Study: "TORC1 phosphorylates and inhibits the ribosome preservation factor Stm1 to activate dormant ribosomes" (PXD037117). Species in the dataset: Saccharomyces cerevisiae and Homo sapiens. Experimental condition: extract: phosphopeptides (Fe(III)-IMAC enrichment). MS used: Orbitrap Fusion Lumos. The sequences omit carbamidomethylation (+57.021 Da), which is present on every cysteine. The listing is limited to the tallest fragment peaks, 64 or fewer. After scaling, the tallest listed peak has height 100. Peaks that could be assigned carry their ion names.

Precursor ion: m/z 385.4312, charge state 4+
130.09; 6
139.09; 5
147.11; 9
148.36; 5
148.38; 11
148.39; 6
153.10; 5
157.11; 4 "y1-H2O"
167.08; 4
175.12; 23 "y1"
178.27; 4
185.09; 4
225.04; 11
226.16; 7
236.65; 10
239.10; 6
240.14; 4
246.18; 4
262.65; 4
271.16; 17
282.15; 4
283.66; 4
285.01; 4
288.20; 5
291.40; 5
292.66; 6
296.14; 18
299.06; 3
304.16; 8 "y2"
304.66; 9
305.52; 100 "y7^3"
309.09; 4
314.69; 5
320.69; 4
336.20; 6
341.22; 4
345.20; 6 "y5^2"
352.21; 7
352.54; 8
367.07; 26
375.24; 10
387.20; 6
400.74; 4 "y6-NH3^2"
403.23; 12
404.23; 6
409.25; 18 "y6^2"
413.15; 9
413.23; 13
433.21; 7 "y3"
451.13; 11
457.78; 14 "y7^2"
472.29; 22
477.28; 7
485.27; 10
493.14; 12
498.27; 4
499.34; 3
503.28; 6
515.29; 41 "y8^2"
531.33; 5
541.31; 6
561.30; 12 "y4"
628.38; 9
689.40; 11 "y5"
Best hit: NPMS(ph)DPKKKEER (confidence 99%)
Modifications: phosphorylation on S4 | Explained intensity: 38% | Order taken from the database: N1-S4